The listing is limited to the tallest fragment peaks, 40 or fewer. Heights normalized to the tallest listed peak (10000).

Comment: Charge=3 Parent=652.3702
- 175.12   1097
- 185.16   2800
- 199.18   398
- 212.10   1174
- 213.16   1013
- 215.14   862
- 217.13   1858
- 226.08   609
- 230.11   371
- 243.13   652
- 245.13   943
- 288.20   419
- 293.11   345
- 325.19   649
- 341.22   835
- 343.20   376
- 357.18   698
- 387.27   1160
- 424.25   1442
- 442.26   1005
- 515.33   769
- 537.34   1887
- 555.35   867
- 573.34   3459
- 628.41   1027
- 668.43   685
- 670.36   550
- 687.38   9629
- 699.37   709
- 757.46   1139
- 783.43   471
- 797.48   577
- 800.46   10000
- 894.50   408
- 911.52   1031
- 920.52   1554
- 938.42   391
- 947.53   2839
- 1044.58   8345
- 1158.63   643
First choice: LVQTIIENPFLNGEVIR
Posterior probability: 99%
Formula: C89H147N23O26
Theoretical neutral mass: 1954.0888 Da
Share of listed intensity explained: 89%
Species: Mus musculus
Specificity: one end was not made by the enzyme
Labelled peaks: 800.46 is y_7, 687.38 is y_6, 1044.58 is y_9, 573.34 is y_5, 947.53 is y_8, 185.16 is a_2, 537.34 is b_5-H2O, 217.13 is PF-CO internal, 424.25 is b_4-H2O, 212.10 is NP internal, 387.27 is y_3, 175.12 is y_1, 911.52 is b_8, 213.16 is b_2, 442.26 is b_4, 245.13 is PF internal, 555.35 is b_5, 215.14 is TI internal, 341.22 is b_3, 357.18 is IEN internal, 668.43 is b_6, 243.13 is IE internal, 325.19 is QTI-H2O internal, 1158.63 is y_10, 797.48 is b_7, 670.36 is y_6-NH3, 783.43 is y_7-NH3, 288.20 is y_2, 343.20 is QTI internal, 230.11 is QT internal

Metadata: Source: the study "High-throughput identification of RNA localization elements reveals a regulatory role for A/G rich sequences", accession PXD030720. The sample derives from Mus musculus. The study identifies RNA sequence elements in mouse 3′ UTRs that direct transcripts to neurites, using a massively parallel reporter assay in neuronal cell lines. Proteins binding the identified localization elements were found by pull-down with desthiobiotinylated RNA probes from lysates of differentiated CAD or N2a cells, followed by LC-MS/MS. The sample: material: RNA pull-down eluate from differentiated neuronal cell lysate; extract: desthiobiotinylated RNA affinity purification. enzyme=trypsin. Tandem mass spectra were obtained on Q Exactive HF. Processing: isotope clusters collapsed and converted to charge 1; other peaks left as measured.